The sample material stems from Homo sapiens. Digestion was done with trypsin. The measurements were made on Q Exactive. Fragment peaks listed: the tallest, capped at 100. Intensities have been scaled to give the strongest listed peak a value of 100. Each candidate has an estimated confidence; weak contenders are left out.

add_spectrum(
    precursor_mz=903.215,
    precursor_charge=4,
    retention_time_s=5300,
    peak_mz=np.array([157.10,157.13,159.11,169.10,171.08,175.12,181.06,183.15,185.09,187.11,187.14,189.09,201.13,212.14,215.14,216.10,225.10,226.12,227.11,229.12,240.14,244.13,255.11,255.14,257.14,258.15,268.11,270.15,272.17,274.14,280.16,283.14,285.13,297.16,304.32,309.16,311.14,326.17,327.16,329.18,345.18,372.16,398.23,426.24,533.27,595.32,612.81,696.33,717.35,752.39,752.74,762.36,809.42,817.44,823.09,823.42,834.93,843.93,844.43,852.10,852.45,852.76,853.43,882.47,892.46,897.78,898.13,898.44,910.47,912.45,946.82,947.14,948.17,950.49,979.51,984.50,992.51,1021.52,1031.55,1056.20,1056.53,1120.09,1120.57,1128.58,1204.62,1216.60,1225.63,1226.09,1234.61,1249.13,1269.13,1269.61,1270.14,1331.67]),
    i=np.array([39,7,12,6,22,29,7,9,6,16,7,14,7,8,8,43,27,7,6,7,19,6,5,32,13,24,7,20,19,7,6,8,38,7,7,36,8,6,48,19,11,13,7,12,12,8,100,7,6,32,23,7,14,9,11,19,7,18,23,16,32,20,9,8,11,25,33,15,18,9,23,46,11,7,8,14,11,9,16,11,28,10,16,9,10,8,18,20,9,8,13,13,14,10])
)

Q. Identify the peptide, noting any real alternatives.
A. GVTSVSQIFHSPDLAIRDTFVN[+0.9840]ASRTLYSSSPR (95%)

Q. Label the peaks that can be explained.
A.
175.12: y1
272.17: y2
533.27: y5
696.33: y6
809.42: y7
910.47: y8
612.81: y11²⁺
843.93: y15²⁺
752.39: y20³⁺
823.09: y22³⁺
852.10: y23³⁺
897.78: y24³⁺
946.82: y25³⁺
984.50: y26³⁺
1056.20: y28³⁺
157.10: b2
258.15: b3
345.18: b4
1056.53: b10
255.14: y2-NH3
892.46: y8-H2O
834.93: y15-H2O²⁺
1225.63: y22-NH3²⁺
1269.13: y23-NH3²⁺
240.14: b3-H2O
327.16: b4-H2O
426.24: b5-H2O
159.11: internal SV-CO
169.10: internal SV-H2O
171.08: internal TS-H2O
185.09: internal SP
187.11: internal SV
187.14: internal TL-CO
189.09: internal TS
201.13: internal VT
215.14: internal TL
216.10: internal SQ
225.10: internal HS
229.12: internal DL
257.14: internal FH-CO
274.14: internal SVS
285.13: internal FH
326.17: internal PDL
329.18: internal SQI
823.42: y22³⁺ isotope
844.43: y15²⁺ isotope